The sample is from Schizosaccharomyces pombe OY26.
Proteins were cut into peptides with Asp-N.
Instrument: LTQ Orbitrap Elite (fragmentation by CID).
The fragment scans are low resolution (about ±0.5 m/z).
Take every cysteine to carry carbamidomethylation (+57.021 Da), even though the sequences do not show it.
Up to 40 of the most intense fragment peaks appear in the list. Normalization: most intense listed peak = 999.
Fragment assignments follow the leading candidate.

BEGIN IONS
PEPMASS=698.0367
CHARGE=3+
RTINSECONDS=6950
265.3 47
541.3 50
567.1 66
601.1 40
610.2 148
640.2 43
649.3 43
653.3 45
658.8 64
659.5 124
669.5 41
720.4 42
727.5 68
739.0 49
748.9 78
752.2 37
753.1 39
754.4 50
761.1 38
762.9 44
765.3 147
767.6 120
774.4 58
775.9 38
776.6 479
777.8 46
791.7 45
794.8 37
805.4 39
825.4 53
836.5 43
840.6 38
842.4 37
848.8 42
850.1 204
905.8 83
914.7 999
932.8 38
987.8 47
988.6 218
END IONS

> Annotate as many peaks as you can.
y2 = 265.3; y4 = 541.3; b16^3 = 610.2; y6 or b14-H2O^2 = 767.6; b14^2 = 776.6; b7 = 825.4; y7-H2O = 836.5; b15^2 = 850.1; b16-H2O^2 = 905.8; b16^2 = 914.7; y16^2 = 932.8

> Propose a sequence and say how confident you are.
DIVRDPESKTPSLIFEFV
Conf.: 99%